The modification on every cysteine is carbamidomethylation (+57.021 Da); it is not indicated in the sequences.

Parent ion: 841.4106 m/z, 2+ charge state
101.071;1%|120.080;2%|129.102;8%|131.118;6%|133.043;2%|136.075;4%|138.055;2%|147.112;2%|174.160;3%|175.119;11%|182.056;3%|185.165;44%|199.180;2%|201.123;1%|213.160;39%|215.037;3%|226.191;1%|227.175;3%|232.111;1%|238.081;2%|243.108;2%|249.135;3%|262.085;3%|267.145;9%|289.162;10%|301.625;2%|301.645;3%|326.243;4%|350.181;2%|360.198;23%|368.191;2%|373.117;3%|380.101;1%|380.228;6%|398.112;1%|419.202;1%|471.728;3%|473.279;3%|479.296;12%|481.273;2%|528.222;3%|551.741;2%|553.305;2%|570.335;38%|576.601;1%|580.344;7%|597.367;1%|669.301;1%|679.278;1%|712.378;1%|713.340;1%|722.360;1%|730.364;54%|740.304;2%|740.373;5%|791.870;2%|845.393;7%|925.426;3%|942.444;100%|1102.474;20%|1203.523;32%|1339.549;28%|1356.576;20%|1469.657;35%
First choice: VILH(+15.99)TCPDCPIANR
Est. probability: 90%
Formula: C70H116N22O22S2; Share of listed intensity explained: 90%; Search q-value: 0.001
Assignments: y1 = 175.119; y2 = 289.162; y3 = 360.198; y4 = 473.279; y5 = 570.335; y6 = 730.364; y7 = 845.393; y8 = 942.444; y8²⁺ = 471.728; y9 = 1102.474; y9²⁺ = 551.741; y10 = 1203.523; y11 = 1356.576; y12 = 1469.657; y13²⁺ = 791.870; b2 = 213.160; b3 = 326.243; b4 = 479.296; b5 = 580.344; b6 = 740.373; y5-NH3 = 553.305; y6-NH3 = 713.340; y8-NH3 = 925.426; y11-NH3 = 1339.549; b6-H2O = 722.360; a2 = 185.165; a6 = 712.378; int(IL-CO) = 199.180; int(IL) = 227.175; int(TC) = 262.085; int(LH(+15.99)) = 267.145; int(LH(+15.99)T-H2O) = 350.181; int(LH(+15.99)T) = 368.191; int(CPD) = 373.117; int(ILH(+15.99)) = 380.228; int(ILH(+15.99)T) = 481.273; int(LH(+15.99)TC) = 528.222; immonium C(cam) = 133.043

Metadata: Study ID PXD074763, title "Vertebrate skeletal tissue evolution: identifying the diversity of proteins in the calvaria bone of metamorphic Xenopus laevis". Material from Xenopus laevis was analysed. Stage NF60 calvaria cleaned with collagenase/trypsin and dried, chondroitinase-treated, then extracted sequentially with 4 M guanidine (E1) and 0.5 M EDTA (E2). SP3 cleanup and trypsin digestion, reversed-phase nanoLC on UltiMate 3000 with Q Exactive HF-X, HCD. Peptides were generated by digestion with trypsin. MS instrument: Q Exactive HF-X. The software merged each recognised isotope cluster into one peak at charge 1.